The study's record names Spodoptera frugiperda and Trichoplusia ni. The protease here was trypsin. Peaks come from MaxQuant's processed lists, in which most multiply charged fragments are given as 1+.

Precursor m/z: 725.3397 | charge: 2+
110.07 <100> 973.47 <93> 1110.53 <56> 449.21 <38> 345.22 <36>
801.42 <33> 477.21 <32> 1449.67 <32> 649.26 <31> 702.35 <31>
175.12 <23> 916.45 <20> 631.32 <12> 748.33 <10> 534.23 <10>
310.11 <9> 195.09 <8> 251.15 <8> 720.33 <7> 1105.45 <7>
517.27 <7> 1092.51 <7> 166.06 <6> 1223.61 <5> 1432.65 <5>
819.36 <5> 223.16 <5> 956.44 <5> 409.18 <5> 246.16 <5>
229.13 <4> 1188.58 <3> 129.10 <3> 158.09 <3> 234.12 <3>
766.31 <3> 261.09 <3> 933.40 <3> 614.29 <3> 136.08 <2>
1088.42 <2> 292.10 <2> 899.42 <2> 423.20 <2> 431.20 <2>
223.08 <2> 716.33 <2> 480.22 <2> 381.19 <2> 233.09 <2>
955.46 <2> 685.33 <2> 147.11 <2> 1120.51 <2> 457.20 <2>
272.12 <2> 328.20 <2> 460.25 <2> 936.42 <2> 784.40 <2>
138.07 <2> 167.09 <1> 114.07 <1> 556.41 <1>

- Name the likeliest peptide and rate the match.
  1. (-17.03)-QDIHGDVANGDVAR (very strong)

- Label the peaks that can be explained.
  y1 at 175.12 | y2 at 246.16 | y3 at 345.22 | y4 at 460.25 | y5 at 517.27 | y6 at 631.32 | y7 at 702.35 | y8 at 801.42 | y9 at 916.45 | y10 at 973.47 | y11 at 1110.53 | y12 at 1223.61 | b4 at 477.21 | b5 at 534.23 | b6 at 649.26 | b7 at 748.33 | b8 at 819.36 | b9 at 933.40 | b11 at 1105.45 | y1-NH3 at 158.09 | y2-NH3 at 229.13 | y3-NH3 at 328.20 | y6-NH3 at 614.29 | y7-NH3 at 685.33 | y8-NH3 at 784.40 | y9-NH3 at 899.42 | y10-H2O at 955.46 | y10-NH3 at 956.44 | y11-H2O at 1092.51 | b11-NH3 at 1088.42 | a4 at 449.21 | a7 at 720.33 | p-H2O++ at 716.33 | p at 1449.67 | internal HG-CO at 167.09 | internal HG at 195.09 | internal IH-CO at 223.16 | internal IH at 251.15 | internal GDV at 272.12 | internal HGD at 310.11 | internal HGDV at 409.18 | internal DIHG at 423.20 | immonium H at 110.07

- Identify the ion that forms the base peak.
  m/z 110.07 is assigned as immonium H, that is, the immonium ion of histidine.

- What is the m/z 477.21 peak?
  The annotation at m/z 477.21 is b4, which stands for the first 4 residues (QDIH), charge 1+.

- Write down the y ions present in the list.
  y1, y2, y3, y4, y5, y6, y7, y8, y9, y10, y11 and y12.

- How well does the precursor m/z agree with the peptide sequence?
  Error +0.3 ppm vs. calculated m/z 725.3395.